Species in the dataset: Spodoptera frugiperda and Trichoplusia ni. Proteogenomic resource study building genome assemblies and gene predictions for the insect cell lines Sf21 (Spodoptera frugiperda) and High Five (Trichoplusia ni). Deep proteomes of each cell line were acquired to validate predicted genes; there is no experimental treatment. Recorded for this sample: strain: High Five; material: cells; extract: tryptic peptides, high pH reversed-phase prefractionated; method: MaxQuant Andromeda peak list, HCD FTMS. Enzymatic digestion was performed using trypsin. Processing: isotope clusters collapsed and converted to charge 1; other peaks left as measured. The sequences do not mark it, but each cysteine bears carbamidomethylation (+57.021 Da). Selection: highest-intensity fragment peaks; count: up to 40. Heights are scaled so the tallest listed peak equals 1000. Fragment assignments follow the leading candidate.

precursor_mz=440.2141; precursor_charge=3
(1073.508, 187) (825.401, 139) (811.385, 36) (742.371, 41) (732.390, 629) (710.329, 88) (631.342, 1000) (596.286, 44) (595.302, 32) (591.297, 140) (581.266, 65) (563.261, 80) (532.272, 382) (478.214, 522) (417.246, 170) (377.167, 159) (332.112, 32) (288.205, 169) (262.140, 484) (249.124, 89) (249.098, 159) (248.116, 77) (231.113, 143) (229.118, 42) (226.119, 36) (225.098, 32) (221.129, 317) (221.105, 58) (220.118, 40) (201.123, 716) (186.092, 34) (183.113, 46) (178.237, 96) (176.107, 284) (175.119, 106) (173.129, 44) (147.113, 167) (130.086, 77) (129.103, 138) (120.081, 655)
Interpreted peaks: 120.08 imm(F), 129.10 y1-H2O, 130.09 y1-NH3, 147.11 y1, 201.12 a2, 225.10 internal HS, 229.12 b2, 262.14 y2, 332.11 internal TDD, 377.17 y3, 478.21 y4, 563.26 b5-H2O, 581.27 b5, 591.30 y5, 710.33 b6-H2O, 825.40 y7
ID: DLQHSFITDDK (confident)
Calculated mass: 1317.6201 Da | Error: +0.3 ppm | Matched intensity: 46% | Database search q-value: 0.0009